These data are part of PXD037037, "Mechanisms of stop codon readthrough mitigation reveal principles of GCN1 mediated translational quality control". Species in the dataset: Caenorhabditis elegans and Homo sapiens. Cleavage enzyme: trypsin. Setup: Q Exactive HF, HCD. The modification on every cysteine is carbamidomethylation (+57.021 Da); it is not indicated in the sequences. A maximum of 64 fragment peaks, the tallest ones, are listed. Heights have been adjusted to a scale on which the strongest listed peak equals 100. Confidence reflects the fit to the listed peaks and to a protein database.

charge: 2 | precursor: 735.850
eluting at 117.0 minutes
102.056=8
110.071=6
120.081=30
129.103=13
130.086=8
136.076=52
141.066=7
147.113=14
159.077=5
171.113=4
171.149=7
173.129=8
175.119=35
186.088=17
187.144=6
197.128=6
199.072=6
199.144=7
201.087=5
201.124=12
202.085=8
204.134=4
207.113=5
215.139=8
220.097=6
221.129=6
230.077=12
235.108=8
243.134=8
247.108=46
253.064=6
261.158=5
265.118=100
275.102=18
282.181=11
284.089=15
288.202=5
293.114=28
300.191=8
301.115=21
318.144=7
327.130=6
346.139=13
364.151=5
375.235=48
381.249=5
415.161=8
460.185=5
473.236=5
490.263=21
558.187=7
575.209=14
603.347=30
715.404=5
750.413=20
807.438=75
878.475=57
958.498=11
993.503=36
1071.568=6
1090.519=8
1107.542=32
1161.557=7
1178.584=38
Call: EYANDAGFLDSIR
Match confidence: near certain
Modifications: none
Bonds covered: 11 of 12
Source protein: Alpha-1,4 glucan phosphorylase (pygl-1, Q9N5U1)
Protein positions: 561-573
Organism: Caenorhabditis elegans
Measured neutral mass: 1469.685 Da
Residues whose order the peaks leave open: E1-Y2
Fragment matches:
a1	102.056
Imm-F	120.081
Imm-Y	136.076
int. SI-CO	173.129
y1	175.119
int. AN	186.088
int. SI	201.124
int. YA-CO	207.113
int. ND	230.077
int. YA	235.108
int. FL	261.158
a2	265.118
b2-H2O	275.102
y2	288.202
b2	293.114
int. AND	301.115
b3-H2O	346.139
b3	364.151
y3	375.235
b4-H2O	460.185
y4-NH3	473.236
y4	490.263
b5-H2O	575.209
y5	603.347
y6	750.413
y7	807.438
y8	878.475
y9	993.503
y10-NH3	1090.519
y10	1107.542
y11-NH3	1161.557
y11	1178.584